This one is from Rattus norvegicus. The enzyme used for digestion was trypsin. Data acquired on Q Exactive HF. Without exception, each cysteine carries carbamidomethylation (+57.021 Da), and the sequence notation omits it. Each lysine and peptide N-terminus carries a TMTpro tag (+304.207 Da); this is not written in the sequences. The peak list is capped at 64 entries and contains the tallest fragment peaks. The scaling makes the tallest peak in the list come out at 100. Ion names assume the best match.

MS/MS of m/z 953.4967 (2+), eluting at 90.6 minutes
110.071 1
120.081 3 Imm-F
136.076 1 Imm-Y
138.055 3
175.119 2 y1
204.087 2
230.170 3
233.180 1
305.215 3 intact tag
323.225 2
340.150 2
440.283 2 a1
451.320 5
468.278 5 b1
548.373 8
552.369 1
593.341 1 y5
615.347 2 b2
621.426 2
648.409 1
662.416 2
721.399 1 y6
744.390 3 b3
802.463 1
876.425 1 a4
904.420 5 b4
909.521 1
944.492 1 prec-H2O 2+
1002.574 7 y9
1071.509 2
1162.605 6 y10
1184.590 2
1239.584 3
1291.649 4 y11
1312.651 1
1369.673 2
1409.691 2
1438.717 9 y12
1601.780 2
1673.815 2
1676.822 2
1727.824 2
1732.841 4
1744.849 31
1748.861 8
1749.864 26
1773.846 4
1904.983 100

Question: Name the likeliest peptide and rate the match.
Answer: YFECPALQGIFTR (99%)

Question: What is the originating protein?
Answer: CAP-Gly domain-containing linker protein 2 (Clip2, O55156), residues 130 to 142.

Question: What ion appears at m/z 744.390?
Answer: At m/z 744.390: b3, corresponding to the first 3 residues (YFE), charge 1+.